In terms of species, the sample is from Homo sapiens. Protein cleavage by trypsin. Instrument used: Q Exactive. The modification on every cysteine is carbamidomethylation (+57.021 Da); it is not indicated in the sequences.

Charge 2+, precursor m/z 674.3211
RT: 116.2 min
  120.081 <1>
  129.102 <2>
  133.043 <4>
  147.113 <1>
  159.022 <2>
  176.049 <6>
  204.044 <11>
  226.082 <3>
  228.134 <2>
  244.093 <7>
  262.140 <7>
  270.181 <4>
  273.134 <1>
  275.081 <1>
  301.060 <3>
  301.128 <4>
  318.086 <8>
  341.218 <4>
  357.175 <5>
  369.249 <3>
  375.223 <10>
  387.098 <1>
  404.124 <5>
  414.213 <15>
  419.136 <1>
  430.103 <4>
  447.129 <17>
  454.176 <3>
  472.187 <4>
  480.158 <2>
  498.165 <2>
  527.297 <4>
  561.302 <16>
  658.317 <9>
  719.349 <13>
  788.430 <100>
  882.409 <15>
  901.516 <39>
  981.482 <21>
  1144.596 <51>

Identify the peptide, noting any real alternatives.
[Carbamyl]-CNEIINWLDK
Certainty: 0.90

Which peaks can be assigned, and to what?
129.102 [y1-H2O], 133.043 [C(cam) immonium], 147.113 [y1], 176.049 [a1], 204.044 [b1], 226.082 [internal-NE-H2O], 228.134 [internal-IN], 244.093 [internal-NE], 262.140 [y2], 273.134 [internal-NW-CO], 301.060 [b2-NH3], 301.128 [internal-NW], 318.086 [b2], 341.218 [internal-IIN], 357.175 [internal-NEI], 375.223 [y3], 414.213 [internal-INW], 419.136 [a3], 430.103 [b3-NH3], 447.129 [b3], 527.297 [internal-IINW], 561.302 [y4], 658.317 [y5-NH3], 788.430 [y6], 901.516 [y7], 1144.596 [y9]